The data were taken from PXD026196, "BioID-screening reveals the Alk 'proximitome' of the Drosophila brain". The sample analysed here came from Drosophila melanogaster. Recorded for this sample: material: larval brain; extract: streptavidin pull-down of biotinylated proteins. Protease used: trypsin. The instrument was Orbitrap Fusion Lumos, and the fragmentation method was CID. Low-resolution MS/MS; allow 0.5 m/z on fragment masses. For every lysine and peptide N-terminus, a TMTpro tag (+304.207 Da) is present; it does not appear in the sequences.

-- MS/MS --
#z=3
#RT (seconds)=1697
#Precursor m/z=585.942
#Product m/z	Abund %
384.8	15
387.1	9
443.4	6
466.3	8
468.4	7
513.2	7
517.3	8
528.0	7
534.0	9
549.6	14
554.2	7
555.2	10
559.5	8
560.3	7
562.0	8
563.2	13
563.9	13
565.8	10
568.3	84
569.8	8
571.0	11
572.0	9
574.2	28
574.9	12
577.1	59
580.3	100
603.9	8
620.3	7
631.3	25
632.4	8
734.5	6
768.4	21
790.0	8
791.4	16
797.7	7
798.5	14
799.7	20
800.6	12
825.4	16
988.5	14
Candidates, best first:
#1 YENNYHNNNNR (very high, 99%)
Formula: C67[13C]7H107N23[15N]2O25
Theoretical neutral mass: 1754.8045 Da
Share of listed intensity explained: 25%
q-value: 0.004
Source protein: Ciz1 zinc finger protein, isoform A (Ciz1, Q9VT61)
Location: 44-54
Species: Drosophila melanogaster
Fragment assignments: y4 (517.3), y5 (631.3), y6 (768.4), y6++ (384.8), y7++ (466.3), b1 (468.4), b4 (825.4), b5 (988.5), b6++ (563.2), b7++ (620.3), b9++ (734.5), b10++ (791.4), y5 isotope (632.4)